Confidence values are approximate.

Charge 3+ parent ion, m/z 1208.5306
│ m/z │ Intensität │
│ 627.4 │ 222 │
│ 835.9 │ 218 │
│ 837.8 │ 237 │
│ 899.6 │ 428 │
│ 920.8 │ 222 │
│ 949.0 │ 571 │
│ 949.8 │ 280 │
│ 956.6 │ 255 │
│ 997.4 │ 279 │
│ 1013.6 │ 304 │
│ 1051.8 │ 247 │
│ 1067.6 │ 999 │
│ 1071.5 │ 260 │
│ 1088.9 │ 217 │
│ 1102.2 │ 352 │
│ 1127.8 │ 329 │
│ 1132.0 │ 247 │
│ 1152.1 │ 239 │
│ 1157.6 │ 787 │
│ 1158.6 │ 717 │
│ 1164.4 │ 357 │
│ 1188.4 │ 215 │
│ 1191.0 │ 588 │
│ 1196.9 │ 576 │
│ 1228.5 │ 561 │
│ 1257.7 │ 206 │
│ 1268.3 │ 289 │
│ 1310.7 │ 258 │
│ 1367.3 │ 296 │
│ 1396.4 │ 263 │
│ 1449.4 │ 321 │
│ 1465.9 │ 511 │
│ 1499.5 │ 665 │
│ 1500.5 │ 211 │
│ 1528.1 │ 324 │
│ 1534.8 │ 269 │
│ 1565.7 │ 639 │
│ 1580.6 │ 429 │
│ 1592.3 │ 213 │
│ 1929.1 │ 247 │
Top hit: TDADSESDNSDNN[+0.9840]TIFVQGLGEGVSTDQVGEFFK
ID confidence: less likely, 15%
Also possible: TDADSESDN[+0.9840]SDNNTIFVQGLGEGVSTDQVGEFFK [less likely, 15%]; TDADSESDNSDN[+0.9840]NTIFVQGLGEGVSTDQVGEFFK [less likely, 15%]; TDADSESDNSDNNTIFVQGLGEGVSTDQ[+0.9840]VGEFFK [less likely, 10%]
The peaks do not settle the modification site.
Measured neutral mass: 3622.570 Da
Fragment assignments, assuming the first: y10 (1157.6), y10 isotope (1158.6), y14 or b29++ (1499.5), y18++ (949.0), b15 (1580.6), y17++ (899.6), b30++ (1528.1), b28++ or b14-H2O (1449.4), b19-H2O++ (997.4), y5 (627.4), b31++ (1592.3)

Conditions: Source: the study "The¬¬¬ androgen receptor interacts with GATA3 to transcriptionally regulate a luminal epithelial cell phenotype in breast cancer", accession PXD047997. This sample is of Homo sapiens origin. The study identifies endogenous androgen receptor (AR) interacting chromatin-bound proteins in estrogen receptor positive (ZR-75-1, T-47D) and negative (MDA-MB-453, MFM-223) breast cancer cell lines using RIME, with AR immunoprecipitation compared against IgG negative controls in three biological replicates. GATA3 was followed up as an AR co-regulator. Conditions of this sample: material: breast cancer cell line chromatin; extract: chromatin immunoprecipitation (RIME). Enzyme: trypsin. Mass spectrometer: LTQ Orbitrap Velos. Fragmentation method: CID. Low-resolution MS/MS; allow 0.5 m/z on fragment masses.